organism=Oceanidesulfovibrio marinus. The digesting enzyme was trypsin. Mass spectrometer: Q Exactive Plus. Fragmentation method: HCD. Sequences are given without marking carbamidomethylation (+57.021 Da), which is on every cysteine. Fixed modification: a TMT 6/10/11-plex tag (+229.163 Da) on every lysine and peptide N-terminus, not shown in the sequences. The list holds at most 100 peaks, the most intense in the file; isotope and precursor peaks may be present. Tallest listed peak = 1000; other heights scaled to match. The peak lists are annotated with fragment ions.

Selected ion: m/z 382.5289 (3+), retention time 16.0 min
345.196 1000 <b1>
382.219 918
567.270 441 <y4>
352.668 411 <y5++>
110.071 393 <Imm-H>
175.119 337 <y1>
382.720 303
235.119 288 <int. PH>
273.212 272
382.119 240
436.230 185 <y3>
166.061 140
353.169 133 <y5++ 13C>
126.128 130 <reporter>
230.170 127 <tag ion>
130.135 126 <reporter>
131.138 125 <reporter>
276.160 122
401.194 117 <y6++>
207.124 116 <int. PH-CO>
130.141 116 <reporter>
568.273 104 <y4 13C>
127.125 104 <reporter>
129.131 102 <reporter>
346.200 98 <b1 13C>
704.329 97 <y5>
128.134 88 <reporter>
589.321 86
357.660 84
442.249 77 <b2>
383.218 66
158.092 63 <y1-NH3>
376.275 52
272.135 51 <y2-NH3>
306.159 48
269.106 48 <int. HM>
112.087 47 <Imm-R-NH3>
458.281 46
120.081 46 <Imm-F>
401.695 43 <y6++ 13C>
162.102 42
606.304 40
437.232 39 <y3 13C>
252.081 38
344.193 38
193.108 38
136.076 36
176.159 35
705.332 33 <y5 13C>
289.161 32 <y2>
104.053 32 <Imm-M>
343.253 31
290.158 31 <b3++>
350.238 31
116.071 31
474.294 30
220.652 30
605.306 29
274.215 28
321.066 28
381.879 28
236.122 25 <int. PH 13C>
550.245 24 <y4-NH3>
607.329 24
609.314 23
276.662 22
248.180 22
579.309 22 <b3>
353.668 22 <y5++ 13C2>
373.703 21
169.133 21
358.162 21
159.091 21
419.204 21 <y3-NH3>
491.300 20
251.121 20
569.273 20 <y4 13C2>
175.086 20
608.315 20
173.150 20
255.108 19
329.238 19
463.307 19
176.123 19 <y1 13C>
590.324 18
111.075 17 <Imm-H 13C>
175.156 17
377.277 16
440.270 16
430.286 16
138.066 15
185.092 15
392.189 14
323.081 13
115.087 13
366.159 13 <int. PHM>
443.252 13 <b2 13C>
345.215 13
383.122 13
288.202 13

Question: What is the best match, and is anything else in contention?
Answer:
- DPHMFNR (0.99)

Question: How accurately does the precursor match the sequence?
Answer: A theoretical m/z of 382.5290 puts the error at -0.2 ppm.

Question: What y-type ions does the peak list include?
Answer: y1, y2, y3, y4, y5 and y6.